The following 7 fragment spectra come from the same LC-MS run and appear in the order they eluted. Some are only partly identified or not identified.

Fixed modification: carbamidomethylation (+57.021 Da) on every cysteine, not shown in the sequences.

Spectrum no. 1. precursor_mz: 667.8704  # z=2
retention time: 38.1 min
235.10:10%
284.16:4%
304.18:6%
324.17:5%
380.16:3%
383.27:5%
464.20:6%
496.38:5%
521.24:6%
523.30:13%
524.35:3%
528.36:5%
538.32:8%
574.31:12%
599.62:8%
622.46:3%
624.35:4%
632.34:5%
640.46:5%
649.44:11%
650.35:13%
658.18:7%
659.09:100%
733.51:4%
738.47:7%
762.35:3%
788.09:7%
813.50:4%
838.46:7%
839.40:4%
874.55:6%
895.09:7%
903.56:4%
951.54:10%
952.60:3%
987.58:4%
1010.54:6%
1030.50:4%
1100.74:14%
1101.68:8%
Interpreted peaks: b2 = 235.10, y12(2+) = 599.62, p-18(2+) = 659.09, y9 = 874.55, y10 = 987.58, y11 = 1100.74, y11 M+1 = 1101.68
Interpretation: HPLLGWTAGGVAR, strong
Precursor error: +0.6 ppm
Backbone bonds with an ion: 4 of 12
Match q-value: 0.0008

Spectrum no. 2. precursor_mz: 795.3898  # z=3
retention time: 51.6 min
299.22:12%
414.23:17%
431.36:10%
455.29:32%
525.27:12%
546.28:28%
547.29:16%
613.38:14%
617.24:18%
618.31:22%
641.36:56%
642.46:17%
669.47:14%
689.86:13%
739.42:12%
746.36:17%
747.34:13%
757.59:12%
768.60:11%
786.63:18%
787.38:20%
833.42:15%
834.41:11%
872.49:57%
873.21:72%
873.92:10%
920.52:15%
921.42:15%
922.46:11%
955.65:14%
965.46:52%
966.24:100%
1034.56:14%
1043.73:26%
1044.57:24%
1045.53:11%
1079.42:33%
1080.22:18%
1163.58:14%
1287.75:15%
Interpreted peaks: b3 = 299.22, b5 = 455.29, a6 = 613.38, b6 = 641.36, b6 M+1 = 642.46, y16(2+) = 872.49, b17(2+) = 873.21, y17(2+) = 965.46, y19-18(2+) = 1034.56, y19(2+) = 1043.73, y20(2+) = 1079.42
Interpretation: VQAGVWPADDNPLVNAPHPACR, weak

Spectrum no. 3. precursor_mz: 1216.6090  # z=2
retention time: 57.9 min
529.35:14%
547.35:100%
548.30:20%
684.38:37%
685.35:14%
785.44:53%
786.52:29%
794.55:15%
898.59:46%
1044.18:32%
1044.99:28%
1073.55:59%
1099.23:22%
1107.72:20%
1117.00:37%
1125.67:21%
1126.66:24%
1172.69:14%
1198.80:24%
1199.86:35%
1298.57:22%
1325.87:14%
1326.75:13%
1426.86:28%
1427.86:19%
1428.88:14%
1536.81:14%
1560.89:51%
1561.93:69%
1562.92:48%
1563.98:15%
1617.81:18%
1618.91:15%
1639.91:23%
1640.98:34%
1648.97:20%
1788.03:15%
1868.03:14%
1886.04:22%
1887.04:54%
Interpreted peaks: y5-18 = 529.35, y5 = 547.35, y5 M+1 = 548.30, y6 = 684.38, y6 M+1 = 685.35, y7 = 785.44, y7 M+1 = 786.52, y8 = 898.59, y22(2+) = 1117.00, y10 = 1125.67, y12 = 1325.87, y12 M+1 = 1326.75, y13 = 1426.86, y13 M+1 = 1427.86, y16 = 1639.91, b19-18 = 1868.03, b19 = 1886.04
Interpretation: VTSPGGFFGGVTAENIITHPSTSR, strong
Precursor error: -4.0 ppm
Backbone bonds with an ion: 9 of 23
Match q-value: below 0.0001

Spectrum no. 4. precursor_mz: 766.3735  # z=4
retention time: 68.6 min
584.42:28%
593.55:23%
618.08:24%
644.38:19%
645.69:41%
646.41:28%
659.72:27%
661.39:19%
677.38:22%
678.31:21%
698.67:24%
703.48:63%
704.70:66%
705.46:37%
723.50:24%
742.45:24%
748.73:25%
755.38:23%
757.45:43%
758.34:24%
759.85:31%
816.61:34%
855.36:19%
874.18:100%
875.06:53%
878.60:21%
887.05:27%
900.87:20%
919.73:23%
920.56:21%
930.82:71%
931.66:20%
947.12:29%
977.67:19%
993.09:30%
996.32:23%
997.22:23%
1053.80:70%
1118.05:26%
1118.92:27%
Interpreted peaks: b6 = 584.42, y5-17 = 644.38, y5 = 661.39, b8 = 742.45, y14(2+) = 816.61, y15(2+) = 874.18, b17(2+) = 887.05, y16(2+) = 930.82, y17(2+) = 996.32, y18(2+) = 1053.80
Interpretation: GIKGPMGTSQDMLDLLDGDTDKLDELER, strong
Precursor error: +2.1 ppm
Backbone bonds with an ion: 9 of 27
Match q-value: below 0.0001

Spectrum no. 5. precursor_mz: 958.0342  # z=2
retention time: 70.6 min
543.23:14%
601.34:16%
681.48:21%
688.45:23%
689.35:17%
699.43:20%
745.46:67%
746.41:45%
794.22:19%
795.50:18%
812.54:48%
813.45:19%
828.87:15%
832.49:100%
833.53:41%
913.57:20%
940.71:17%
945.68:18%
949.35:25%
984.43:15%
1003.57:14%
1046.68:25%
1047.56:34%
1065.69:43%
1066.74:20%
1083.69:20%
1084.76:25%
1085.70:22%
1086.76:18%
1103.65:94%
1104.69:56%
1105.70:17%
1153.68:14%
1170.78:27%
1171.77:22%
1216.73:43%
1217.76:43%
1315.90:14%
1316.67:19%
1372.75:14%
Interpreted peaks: y5 = 601.34, b7-18 = 681.48, y6 = 688.45, b7 = 699.43, y7 = 745.46, b8-17 = 795.50, b8 = 812.54, b8 M+1 = 813.45, y8 = 832.49, y8 M+1 = 833.53, y18-18(2+) = 913.57, y9 = 945.68, p-18(2+) = 949.35, y10 = 1046.68, b11-18 = 1065.69, b11-18 M+1 = 1066.74, b11 = 1083.69, y11 = 1103.65, y11 M+1 = 1104.69, b12-17 = 1153.68, b12 = 1170.78, b12 M+1 = 1171.77, y12 = 1216.73, y13 = 1315.90
Interpretation: AQASELVIGTLSGSAELLR, very strong
Precursor error: +6.1 ppm
Backbone bonds with an ion: 9 of 18
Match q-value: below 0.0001

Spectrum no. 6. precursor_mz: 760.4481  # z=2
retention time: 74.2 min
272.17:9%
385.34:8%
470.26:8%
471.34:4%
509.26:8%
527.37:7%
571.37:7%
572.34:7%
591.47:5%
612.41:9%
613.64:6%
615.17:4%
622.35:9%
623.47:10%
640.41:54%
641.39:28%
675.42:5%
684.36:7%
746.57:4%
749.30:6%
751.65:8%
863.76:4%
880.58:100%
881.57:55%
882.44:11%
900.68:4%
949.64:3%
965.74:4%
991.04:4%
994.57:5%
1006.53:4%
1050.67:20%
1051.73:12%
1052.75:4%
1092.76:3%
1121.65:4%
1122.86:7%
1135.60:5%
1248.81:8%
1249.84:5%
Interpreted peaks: y2 = 272.17, y3 = 385.34, b5 = 470.26, b6-18 = 509.26, b6 = 527.37, y5 = 571.37, a7 = 612.41, b7-18 = 622.35, b7 = 640.41, b7 M+1 = 641.39, y13(2+) = 675.42, y6 = 684.36, p-18(2+) = 751.65, y8 = 880.58, y8 M+1 = 881.57, b10 = 949.64, b11 = 1006.53, y10 = 1050.67, y10 M+1 = 1051.73, y11 = 1121.65, b12 = 1135.60, b13 = 1248.81, b13 M+1 = 1249.84
Interpretation: GLDLAGLPVLGEIPR, very strong
Precursor error: +3.1 ppm
Backbone bonds with an ion: 10 of 14
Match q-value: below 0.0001

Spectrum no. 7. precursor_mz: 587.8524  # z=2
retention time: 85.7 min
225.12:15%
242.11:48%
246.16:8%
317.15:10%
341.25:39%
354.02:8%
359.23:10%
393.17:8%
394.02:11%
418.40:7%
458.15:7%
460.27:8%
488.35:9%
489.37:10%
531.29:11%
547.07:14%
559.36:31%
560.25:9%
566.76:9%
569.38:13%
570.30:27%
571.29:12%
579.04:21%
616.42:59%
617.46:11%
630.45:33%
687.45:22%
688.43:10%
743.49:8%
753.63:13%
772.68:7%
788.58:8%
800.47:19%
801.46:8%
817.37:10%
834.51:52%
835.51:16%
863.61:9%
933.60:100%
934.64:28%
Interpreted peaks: b2-17 = 225.12, b2 = 242.11, y2 = 246.16, b3 = 341.25, y3 = 359.23, a4 = 460.27, b4 = 488.35, y10(2+) or a5 = 531.29, y5 = 559.36, y5 M+1 = 560.25, p-18(2+) = 579.04, y6 = 616.42, y6 M+1 = 617.46, y7 = 687.45, y7 M+1 = 688.43, a8 = 788.58, y8 = 834.51, y8 M+1 = 835.51, y9 = 933.60, y9 M+1 = 934.64
Interpretation: IQVFAGTVIAR, very strong
Precursor error: +2.8 ppm
Backbone bonds with an ion: 7 of 10
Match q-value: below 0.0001

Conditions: In terms of species, the sample is from Cutibacterium granulosum DSM 20700. Proteins were digested with trypsin. Instrument = Orbitrap Fusion Lumos; fragmentation = CID. MS2 resolution: low (0.5 m/z tolerance).